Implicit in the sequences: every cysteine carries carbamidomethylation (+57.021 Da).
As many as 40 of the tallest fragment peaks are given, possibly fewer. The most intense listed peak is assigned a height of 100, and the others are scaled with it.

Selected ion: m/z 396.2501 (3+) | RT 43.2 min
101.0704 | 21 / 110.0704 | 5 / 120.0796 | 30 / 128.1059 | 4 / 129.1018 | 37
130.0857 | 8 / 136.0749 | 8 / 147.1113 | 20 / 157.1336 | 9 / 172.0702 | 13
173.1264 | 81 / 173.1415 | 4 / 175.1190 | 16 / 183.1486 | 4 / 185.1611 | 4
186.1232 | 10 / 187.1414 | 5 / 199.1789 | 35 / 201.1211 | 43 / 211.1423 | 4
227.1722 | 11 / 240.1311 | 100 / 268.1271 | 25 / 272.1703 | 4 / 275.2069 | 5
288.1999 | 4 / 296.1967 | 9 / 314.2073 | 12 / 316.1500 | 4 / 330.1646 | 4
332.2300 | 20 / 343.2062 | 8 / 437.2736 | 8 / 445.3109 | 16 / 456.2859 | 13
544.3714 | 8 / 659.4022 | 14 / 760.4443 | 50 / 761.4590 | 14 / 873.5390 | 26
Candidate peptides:
- LSLLTDVLGKK | firm, 99%
Error: -4.0 ppm; Bonds covered: 9 of 10; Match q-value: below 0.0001; Observed mass: 1185.728 Da; Order taken from the database: L1-S2
Peaks accounted for: 147.1113 = y1 +K, 275.2069 = y2 +K, 332.2300 = y3 +G, 445.3109 = y4 +L, 544.3714 = y5 +V, 659.4022 = y6 +D, 760.4443 = y7 +T, 873.5390 = y8 +L, 437.2736 = y8^2+, 201.1211 = b2 +LS, 314.2073 = b3 +L, 129.1018 = y1-18, 130.0857 = y1-17, 296.1967 = b3-18, 173.1264 = a2, 186.1232 = int. GK, 199.1789 = int. LL-28, 227.1722 = int. LL, 316.1500 = int. TDV, 330.1646 = int. LTD

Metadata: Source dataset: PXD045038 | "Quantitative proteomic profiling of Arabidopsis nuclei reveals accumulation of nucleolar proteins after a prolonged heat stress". This sample is of Arabidopsis thaliana origin. Peptides were generated by digestion with trypsin. For these measurements the instrument was Q Exactive Plus.